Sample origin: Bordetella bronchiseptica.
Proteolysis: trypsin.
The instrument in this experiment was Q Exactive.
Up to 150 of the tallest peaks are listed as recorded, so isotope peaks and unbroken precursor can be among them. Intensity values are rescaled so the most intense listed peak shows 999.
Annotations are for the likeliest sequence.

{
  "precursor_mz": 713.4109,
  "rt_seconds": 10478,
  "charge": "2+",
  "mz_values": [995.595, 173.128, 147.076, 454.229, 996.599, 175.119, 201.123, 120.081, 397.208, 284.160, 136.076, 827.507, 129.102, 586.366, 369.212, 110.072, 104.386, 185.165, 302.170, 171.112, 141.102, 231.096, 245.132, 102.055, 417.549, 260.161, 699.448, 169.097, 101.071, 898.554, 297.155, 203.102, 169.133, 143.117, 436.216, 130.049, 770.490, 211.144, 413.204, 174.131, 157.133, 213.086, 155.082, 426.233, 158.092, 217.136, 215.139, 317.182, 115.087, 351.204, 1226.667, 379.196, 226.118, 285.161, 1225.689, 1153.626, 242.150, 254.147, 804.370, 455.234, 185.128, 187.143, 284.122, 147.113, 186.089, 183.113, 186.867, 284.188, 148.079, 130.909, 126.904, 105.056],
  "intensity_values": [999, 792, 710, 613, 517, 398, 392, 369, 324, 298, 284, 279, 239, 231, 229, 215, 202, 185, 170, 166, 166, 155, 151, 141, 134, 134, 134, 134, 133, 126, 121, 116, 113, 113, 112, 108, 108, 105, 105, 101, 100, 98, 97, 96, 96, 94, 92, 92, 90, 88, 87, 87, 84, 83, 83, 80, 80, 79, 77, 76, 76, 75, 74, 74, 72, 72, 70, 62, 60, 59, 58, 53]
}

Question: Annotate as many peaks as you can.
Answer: 175.12: y1 | 586.37: y6 | 699.45: y7 | 770.49: y8 | 827.51: y9 | 898.55: y10 | 995.60: y11 | 1225.69: y13 | 201.12: b2 | 302.17: b3 | 158.09: y1-NH3 | 183.11: b2-H2O | 284.16: b3-H2O | 413.20: b4-H2O | 173.13: a2 | 226.12: internal-PAG | 242.15: internal-GAL | 297.16: internal-PAGA | 102.06: Imm-E | 174.13: a2 13C | 285.16: b3-H2O 13C | 996.60: y11 13C

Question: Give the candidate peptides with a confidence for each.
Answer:
1. SITEPAGALAVAGLR, 90%

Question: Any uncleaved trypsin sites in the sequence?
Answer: No.

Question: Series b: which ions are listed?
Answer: b2 and b3.

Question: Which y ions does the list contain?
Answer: y1, y6, y7, y8, y9, y10, y11 and y13.